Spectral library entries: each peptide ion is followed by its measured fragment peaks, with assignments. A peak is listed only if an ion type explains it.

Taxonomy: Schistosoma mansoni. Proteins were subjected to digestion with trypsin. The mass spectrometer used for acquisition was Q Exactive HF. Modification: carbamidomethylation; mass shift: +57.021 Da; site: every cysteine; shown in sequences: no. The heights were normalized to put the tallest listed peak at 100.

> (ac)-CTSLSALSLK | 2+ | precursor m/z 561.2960
84.081 22 imm K-NH3
86.097 100 imm L/I
129.102 29 y1-H2O
130.086 15 y1-NH3
147.113 28 y1
175.053 26 a1
189.087 5 internal-TS
201.123 4 internal-SL
203.048 55 b1
254.150 5 internal-LSA-H2O
260.196 4 y2
272.159 4 internal-LSA
286.085 5 b2-H2O
329.217 4 y3-H2O
347.228 40 y3
359.191 7 internal-SLSA
373.115 11 b3-H2O
460.313 18 y4
531.349 20 y5
618.380 99 y6
713.460 5 y7-H2O
731.463 69 y7
818.493 45 y8
901.534 8 y9-H2O
919.545 75 y9
Match confidence: 99%